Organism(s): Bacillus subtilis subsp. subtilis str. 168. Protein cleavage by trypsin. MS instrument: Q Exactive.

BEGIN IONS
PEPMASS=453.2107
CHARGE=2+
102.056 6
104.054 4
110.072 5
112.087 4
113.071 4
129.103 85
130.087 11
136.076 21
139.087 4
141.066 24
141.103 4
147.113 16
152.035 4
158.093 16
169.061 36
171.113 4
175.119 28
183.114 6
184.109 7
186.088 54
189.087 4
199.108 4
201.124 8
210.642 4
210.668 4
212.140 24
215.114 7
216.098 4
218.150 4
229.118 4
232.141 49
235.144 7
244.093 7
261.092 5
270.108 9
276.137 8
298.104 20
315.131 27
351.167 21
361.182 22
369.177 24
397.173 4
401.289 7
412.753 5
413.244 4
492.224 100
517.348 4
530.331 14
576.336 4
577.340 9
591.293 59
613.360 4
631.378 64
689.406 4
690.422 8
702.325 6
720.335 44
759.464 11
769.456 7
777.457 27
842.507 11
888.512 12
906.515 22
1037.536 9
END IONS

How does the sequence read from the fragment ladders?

The precursor sits at m/z 453.2107 with charge 2+, so the neutral mass is 904.407 Da.

y ions, from the C-terminus, starting at water plus a proton (19.018):
y1 175.119: +156.101 = R
y2 232.141: +57.022 = G
y3 361.182: +129.041 = E
y4 492.224: +131.042 = M
y5 591.293: +99.069 = V
y6 720.335: +129.042 = E
From the last y ion to the whole peptide (MH+): 185.08 = perhaps A + N, or G + Q (order unknown)

b series (read from the N-terminus; start 1.007, a proton):
b2 186.088: +185.081 = perhaps A + N, or G + Q (order unknown)
b3 315.131: +129.043 = E

Putting the steps together: [185.081 Da]EVMEGR. This is not a full sequence.

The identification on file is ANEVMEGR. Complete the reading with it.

Gap 185.081 -> AN (185.080)
Its calculated mass is 904.407 Da, and the precursor gives 904.407.

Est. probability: 0.99
Matched peaks: E immonium 102.056; M immonium 104.054; R-NH3 immonium 112.087; a2 158.093; b2-NH3 169.061; y1 175.119; b2 186.088; internal-EV-CO 201.124; y2-NH3 215.114; internal-NE-CO 216.098; internal-EV 229.118; y2 232.141; internal-NE 244.093; internal-ME 261.092; b3-NH3 298.104; b3 315.131; y3 361.182; b4-NH3 397.173; y4 492.224; y5 591.293; y6-H2O 702.325; y6 720.335